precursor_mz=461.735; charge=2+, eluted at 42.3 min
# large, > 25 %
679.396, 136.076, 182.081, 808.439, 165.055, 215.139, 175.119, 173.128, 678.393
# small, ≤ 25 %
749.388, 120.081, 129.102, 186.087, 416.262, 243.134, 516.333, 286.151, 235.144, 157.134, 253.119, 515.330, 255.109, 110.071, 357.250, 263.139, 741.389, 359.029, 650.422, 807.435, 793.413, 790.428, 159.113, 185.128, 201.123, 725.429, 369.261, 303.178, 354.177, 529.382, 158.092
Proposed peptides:
#1 GQNASVLAY | 90%
Modifications: none | Elemental formula: C40H63N11O14 | Monoisotopic mass: 921.4556 Da | Share of listed intensity explained: 23% | Stretches of unproven order: G1-Q2, N3-L7
Identified fragments:
ion	m/z
imm. Y	136.076
a2+	158.092
y1+	182.081
b2+	186.087
y2+	253.119
b8+	741.389

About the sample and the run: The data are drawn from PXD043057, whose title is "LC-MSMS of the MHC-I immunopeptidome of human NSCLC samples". The sample material stems from Homo sapiens. Experimental condition: material: lung tumor tissue; clinical group: non-small cell lung carcinoma; extract: MHC class I immunoprecipitation (W6/32), eluted peptides. No protease step here; the peptides were measured undigested. The instrument was orbitrap.